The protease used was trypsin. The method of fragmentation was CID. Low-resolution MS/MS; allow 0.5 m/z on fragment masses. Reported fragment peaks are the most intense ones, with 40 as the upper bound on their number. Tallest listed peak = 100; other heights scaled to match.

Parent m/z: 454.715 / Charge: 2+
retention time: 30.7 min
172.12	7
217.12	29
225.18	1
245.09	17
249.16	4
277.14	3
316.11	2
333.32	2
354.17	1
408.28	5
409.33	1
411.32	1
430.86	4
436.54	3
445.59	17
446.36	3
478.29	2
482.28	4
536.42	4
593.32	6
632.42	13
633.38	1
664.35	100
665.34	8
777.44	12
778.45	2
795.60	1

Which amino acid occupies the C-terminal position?
Lysine, K.

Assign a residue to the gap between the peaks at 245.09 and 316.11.
Peak-to-peak difference 71.02; matches alanine (A), residue mass 71.04.

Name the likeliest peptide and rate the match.
MIADAMEK [firm]

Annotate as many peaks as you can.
{"y4": 478.29, "y5": 593.32, "y6": 664.35, "y7": 777.44, "b2": 245.09, "b3": 316.11, "a2": 217.12, "parent-H2O²⁺": 445.59, "y6 iso1": 665.34, "y7 iso1": 778.45}

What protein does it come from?
Chaperonin GroEL (groEL, A0A1M5YVS5, Butyrivibrio fibrisolvens), residues 159 to 166.

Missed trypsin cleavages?
The peptide contains none.

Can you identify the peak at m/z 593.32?
The peak at m/z 593.32 is the ion y5, which here means the last 5 residues (DAMEK), charge 1+.